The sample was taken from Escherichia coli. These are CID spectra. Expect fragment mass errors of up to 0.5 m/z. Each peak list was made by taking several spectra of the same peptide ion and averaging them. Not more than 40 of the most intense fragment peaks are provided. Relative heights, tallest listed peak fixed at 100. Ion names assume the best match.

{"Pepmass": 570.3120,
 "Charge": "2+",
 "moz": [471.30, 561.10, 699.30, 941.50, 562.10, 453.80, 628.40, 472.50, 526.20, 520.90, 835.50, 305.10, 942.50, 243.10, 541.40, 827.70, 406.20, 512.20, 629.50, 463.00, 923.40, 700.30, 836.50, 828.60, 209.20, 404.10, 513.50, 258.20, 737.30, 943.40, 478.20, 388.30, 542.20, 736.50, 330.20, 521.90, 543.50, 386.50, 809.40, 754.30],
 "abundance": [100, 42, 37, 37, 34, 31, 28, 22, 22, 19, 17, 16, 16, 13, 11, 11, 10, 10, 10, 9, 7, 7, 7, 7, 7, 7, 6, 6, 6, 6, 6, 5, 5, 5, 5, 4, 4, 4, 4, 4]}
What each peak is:
305.10  y3 +SAK
404.10  y4 +V
541.40  y5 +H
628.40  y6 +S
699.30  y7 +A
827.70  y8 +Q
941.50  y9 +N
471.30  y9^2
520.90  y10^2 +V
512.20  b5
736.50  b7 +SH
835.50  b8 +V
809.40  y8-H2O
923.40  y9-H2O
561.10  parent-H2O^2
629.50  y6 isotope
700.30  y7 isotope
828.60  y8 isotope
836.50  b8 isotope
942.50  y9 isotope
Proposed peptide: VVNQASHVSAK
Reliability: confident
Chemical formula: C48H82N16O16 | Intensity explained: 65% | From protein: Lactose operon repressor (lacI, P03023) | Organism: Escherichia coli